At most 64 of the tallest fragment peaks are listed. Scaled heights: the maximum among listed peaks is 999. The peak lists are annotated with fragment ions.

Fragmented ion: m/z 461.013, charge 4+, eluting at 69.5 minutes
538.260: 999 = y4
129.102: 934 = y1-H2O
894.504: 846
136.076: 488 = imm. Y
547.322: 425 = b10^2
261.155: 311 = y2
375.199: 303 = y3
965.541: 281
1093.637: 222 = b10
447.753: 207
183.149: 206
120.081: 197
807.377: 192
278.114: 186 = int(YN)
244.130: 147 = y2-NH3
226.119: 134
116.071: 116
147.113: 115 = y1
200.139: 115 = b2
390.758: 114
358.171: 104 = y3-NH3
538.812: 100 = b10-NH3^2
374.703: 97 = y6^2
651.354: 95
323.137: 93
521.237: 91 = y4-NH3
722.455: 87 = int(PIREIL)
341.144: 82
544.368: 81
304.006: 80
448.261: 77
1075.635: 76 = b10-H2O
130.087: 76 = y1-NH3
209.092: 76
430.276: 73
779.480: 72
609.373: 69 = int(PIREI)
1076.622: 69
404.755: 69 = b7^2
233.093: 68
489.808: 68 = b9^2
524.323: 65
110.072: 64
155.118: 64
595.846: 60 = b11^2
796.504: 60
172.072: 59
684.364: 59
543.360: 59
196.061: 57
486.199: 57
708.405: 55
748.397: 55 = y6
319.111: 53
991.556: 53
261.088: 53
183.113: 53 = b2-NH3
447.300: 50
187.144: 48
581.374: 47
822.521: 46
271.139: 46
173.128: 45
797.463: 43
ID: KAPIREILGDPIYNNK
Conf.: 99%
Elemental formula: C83H137N23O24
Monoisotopic mass: 1840.0207 Da
Bond coverage: 9 of 15
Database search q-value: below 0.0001
Species: Helicobacter cinaedi
Residues whose order the peaks leave open: K1-A2, P3-I7, L8-G9

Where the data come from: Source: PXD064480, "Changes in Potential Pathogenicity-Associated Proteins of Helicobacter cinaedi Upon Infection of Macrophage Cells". The sample was prepared from Helicobacter cinaedi CCUG 18818 = ATCC BAA-847. Sample details: strain: ATCC BAA-847. Digestion protease: trypsin. MS/MS acquired on Q Exactive HF.